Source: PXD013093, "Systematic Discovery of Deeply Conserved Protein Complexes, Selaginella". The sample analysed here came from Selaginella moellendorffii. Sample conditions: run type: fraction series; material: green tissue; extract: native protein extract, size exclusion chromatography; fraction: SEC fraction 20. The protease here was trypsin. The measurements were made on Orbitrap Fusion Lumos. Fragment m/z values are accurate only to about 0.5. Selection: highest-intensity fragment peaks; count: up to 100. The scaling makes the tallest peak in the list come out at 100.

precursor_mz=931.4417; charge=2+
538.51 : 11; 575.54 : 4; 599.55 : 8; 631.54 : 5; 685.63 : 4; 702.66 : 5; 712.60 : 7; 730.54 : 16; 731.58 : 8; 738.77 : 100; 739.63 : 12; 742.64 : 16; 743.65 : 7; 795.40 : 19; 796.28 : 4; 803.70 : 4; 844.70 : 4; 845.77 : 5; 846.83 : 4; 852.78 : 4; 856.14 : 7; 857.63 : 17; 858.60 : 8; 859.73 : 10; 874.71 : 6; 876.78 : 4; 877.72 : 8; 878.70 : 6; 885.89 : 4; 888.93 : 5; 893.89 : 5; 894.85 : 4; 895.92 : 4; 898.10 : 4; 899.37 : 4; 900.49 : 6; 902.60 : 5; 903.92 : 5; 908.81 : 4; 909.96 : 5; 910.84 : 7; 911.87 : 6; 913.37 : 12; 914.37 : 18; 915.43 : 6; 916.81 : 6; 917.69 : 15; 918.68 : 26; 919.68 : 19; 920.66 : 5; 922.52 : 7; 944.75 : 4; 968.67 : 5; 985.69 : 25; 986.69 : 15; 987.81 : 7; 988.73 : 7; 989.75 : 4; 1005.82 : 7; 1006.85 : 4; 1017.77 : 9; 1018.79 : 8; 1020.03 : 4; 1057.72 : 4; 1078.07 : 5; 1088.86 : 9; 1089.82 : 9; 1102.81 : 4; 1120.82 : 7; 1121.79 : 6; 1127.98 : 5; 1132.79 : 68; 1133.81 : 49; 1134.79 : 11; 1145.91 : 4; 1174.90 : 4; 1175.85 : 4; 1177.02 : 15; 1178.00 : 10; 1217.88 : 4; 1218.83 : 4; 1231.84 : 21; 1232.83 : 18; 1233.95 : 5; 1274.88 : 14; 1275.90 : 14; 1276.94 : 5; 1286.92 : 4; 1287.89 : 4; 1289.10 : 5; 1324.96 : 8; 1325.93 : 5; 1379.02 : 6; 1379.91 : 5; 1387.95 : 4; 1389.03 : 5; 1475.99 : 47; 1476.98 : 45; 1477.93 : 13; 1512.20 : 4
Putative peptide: TGDLPFVFQDGFSFER (prob. 0.99)
PTMs: none | Chemical formula: C87H120N20O26 | Mass error: +0.3 ppm | Matched intensity: 53% | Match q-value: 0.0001 | Precursor neutral mass: 1860.869 Da
Peak annotations: 538.51 y4, 631.54 b6, 685.63 y5, 702.66 a7, 712.60 b7-H2O, 730.54 b7, 731.58 b7 M+1, 738.77 y12++, 742.64 y6, 743.65 y6 M+1, 857.63 y7, 858.60 y7 M+1, 859.73 b8-H2O, 877.72 b8, 968.67 y8-NH3, 985.69 y8, 986.69 y8 M+1, 1005.82 b9, 1006.85 b9 M+1, 1102.81 b10-H2O, 1120.82 b10, 1121.79 b10 M+1, 1132.79 y9, 1133.81 y9 M+1, 1231.84 y10, 1232.83 y10 M+1, 1324.96 b12, 1325.93 b12 M+1, 1475.99 y12, 1476.98 y12 M+1